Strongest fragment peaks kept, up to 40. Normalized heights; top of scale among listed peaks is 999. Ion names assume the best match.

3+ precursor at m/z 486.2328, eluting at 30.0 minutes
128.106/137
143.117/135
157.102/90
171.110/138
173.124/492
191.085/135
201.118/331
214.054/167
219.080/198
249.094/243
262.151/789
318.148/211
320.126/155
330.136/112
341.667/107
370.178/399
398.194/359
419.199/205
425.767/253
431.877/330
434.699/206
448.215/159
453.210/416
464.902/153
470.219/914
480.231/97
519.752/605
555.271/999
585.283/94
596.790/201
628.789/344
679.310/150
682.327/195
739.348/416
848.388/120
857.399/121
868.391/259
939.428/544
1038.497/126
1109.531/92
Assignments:
| m/z | ion |
|---|---|
| 262.151 | y2 +SR |
| 448.215 | y4 +AD |
| 682.327 | y6 +PH |
| 341.667 | y6++ |
| 739.348 | y7 +G |
| 370.178 | y7++ |
| 868.391 | y8 +E |
| 434.699 | y8++ |
| 939.428 | y9 +A |
| 470.219 | y9++ |
| 1038.497 | y10 +V |
| 519.752 | y10++ |
| 1109.531 | y11 +A |
| 555.271 | y11++ |
| 628.789 | y12++ +M[+15.9949] |
| 679.310 | y13++ +T |
| 453.210 | y13+++ |
| 419.199 | b4 |
| 596.790 | y12-CH4SO++ |
| 464.902 | precursor-CH4SO+++ |
| 480.231 | precursor-H2O+++ |
| 191.085 | internal M[+15.9949]A-CO |
| 219.080 | internal M[+15.9949]A |
| 318.148 | internal M[+15.9949]AV |
| 320.126 | internal TM[+15.9949]A |
Putative IDs:
  VTM[+15.9949]AVAEGPHADSR (very strong)
Modifications: oxidation on M3
Chemical formula: C59H97N19O22S
Error: -0.7 ppm
Matched intensity: 72%
Bond coverage: 10 of 13
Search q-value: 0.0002
Species: Heligmosomoides polygyrus

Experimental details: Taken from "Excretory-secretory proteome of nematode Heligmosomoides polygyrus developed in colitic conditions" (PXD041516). organism=Heligmosomoides polygyrus bakeri. L4 larvae collected 6 days post infection, cultured in vitro by sex; excretory-secretory proteins trypsin digested; LC-MS/MS on LTQ Orbitrap Elite (HCD); Mascot search against NCBInr Nematoda. Digestion of the proteins employed trypsin. Measurements were performed with LTQ Orbitrap Elite as the instrument.